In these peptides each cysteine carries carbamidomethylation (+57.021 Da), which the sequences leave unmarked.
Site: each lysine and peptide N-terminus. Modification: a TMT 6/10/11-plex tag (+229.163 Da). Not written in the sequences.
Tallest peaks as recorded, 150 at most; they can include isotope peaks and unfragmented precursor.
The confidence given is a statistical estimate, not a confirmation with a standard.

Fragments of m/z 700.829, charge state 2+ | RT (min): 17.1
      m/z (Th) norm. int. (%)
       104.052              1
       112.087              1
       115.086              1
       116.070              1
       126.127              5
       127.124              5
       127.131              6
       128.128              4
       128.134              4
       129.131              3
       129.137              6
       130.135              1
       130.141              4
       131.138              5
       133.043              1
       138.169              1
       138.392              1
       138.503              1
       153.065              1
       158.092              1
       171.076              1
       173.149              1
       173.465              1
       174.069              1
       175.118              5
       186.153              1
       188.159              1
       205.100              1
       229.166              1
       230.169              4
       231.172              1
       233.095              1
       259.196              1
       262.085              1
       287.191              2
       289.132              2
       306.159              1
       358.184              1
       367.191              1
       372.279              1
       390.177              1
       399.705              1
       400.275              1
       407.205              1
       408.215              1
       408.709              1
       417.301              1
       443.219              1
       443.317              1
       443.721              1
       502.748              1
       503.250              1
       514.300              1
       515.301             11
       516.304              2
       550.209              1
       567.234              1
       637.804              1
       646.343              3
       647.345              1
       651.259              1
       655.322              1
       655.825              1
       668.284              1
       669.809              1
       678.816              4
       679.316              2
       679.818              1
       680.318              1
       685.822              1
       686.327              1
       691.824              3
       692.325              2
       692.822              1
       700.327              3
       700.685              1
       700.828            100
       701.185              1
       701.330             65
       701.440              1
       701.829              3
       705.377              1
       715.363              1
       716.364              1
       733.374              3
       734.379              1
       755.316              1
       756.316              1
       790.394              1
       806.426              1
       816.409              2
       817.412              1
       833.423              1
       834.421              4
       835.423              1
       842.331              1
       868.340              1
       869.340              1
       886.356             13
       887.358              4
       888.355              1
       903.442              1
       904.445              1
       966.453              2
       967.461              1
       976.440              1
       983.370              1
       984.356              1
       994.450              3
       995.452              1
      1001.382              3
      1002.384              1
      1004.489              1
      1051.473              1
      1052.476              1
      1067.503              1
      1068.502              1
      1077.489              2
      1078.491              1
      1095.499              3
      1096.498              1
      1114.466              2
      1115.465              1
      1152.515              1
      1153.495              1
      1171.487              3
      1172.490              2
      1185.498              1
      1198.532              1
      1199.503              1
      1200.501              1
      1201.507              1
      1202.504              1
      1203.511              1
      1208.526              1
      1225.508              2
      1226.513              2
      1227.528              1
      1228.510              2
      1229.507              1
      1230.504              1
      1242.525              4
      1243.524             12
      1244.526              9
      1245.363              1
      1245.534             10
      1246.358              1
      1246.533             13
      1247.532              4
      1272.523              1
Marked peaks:
y1	175.12
y2	306.16
y3	407.21
y4	567.23
y5	668.28
y6	755.32
y7	886.36
y8	1001.38
y9	1114.47
b1	287.19
b2	400.28
b3	515.30
b4	646.34
b5	733.37
b6	834.42
b7	994.45
b8	1095.50
y1-17	158.09
y2-17	289.13
y3-17	390.18
y4-17	550.21
y5-17	651.26
y7-18	868.34
y8-18	983.37
y8-17	984.36
b5-18	715.36
b6-18	816.41
b7-18	976.44
b8-18	1077.49
b9-18	1208.53
a1	259.20
a2	372.28
a5	705.38
a6	806.43
a7	966.45
a8	1067.50
prec-18^2	691.82
prec^2	700.83
internal TM-28	205.10
internal TM	233.10
internal TC	262.09
imm. M	104.05
imm. R-17	112.09
imm. C(cam)	133.04
tag ion	230.17
reporter ion	126.13
reporter ion	127.12
reporter ion	127.13
reporter ion	128.13
reporter ion	128.13
reporter ion	129.13
reporter ion	129.14
reporter ion	130.14
reporter ion	130.14
reporter ion	131.14
tag ion 13C	231.17
b3 13C	516.30
b4 13C	647.35
prec-18^2 13C	692.33
prec-18^2 13C2	692.82
prec^2 13C	701.33
prec^2 13C2	701.83
b5-18 13C	716.36
b5 13C	734.38
y6 13C	756.32
b6-18 13C	817.41
b6 13C	835.42
y7-18 13C	869.34
y7 13C	887.36
y7 13C2	888.36
a7 13C	967.46
b7 13C	995.45
y8 13C	1002.38
a8 13C	1068.50
b8-18 13C	1078.49
b8 13C	1096.50
y9 13C	1115.47
Suggested sequence: GLDMSTCTMR, 0.99
Elemental formula: C52[13C]4H98N15[15N]O19S3
Theoretical neutral mass: 1399.6461 Da
Intensity explained: 75%
Cleavages seen: 9 of 9
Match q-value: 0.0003
Species: Chaetomium thermophilum
Stretches of unproven order: none

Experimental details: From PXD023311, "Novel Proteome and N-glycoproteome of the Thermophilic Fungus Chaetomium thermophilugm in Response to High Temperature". Sampled organism(s): Thermochaetoides thermophila. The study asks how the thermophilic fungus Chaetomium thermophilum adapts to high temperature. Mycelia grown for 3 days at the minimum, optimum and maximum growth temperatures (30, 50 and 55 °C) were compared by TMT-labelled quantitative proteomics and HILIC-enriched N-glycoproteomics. Conditions of this sample: strain: CGMCC 3.17990; material: mycelium; medium: CCM medium; time: 3 days growth; temperature: 30, 50 and 55 °C mixed in one TMT set; fraction: 6. Proteolysis was carried out with trypsin. Acquisition: HCD on Q Exactive Plus.